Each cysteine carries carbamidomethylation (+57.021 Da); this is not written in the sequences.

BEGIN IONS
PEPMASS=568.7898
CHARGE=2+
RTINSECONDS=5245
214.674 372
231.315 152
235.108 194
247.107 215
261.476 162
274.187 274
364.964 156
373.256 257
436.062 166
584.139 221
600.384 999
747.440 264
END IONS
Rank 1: [Gln->pyro-Glu]-QYDFGK[Acetyl]VVR
Reliability: 0.98
Also possible: n/a
Chemical formula: C53H77N13O15
Intensity explained: 59%
Cleavages seen: 4 of 8
Protein match: Isoleucine--tRNA ligase, mitochondrial (IARS2, Q9NSE4)
Protein's organism: Homo sapiens
Observed mass: 1135.565 Da
Assigned peaks: a2 (247.107); y2 (274.187); y3 (373.256); y5 (600.384); y6 (747.440)

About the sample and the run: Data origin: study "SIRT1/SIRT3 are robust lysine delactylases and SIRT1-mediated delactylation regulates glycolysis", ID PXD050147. The sample was obtained from Homo sapiens. Recorded for this sample: strain: HepG2; material: cells; health: hepatoblastoma; genotype: wild type; extract: lysine acetylation peptide enrichment (pan anti-Kac). Protein digestion was performed with trypsin. MS instrument: Q Exactive HF | fragmentation: HCD.